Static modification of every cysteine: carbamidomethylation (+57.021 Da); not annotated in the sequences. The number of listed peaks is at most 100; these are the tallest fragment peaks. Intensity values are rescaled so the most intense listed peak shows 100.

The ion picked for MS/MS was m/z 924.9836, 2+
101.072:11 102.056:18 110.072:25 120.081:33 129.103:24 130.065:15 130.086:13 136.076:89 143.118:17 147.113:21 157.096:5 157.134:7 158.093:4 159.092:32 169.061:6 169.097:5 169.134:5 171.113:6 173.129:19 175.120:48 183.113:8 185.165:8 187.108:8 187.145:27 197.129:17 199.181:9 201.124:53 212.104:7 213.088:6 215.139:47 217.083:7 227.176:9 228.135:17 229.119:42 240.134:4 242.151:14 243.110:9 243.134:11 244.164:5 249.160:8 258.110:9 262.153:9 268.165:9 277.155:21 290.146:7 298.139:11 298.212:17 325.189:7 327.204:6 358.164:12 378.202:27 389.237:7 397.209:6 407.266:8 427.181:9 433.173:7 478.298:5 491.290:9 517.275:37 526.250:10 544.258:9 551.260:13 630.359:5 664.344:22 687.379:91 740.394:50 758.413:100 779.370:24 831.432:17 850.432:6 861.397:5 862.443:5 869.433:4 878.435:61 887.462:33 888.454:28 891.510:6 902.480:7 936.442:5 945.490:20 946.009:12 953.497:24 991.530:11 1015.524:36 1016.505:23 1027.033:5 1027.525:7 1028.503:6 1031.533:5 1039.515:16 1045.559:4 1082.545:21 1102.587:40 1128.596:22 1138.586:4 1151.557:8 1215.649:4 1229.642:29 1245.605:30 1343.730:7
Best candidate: TLYLLYEGPTGYALFK
Match confidence: probable
Next best: -
Backbone bonds with an ion: 9 of 15
From protein: Nucleolar protein 56 (Tb08.10J17.600, Q580Z5)
Protein positions: 4-19
Species: Trypanosoma brucei
Observed mass: 1847.953 Da
Assigned peaks: y1 (147.113); y3 (407.266); y4 (478.298); y10 (1082.545); y11 (1245.605); b2 (215.139); b3 (378.202); b4 (491.290); b8 (953.497); y1-18 (129.103); y1-17 (130.086); y2-17 (277.155); b2-18 (197.129); a2 (187.145); E immonium (102.056); F immonium (120.081); Y immonium (136.076)

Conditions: Sample organism: Trypanosoma brucei. Sample conditions: material: cells; time: bloodstream form. The protein sample was treated with trypsin for digestion. MS used: Q Exactive. The software merged each recognised isotope cluster into one peak at charge 1.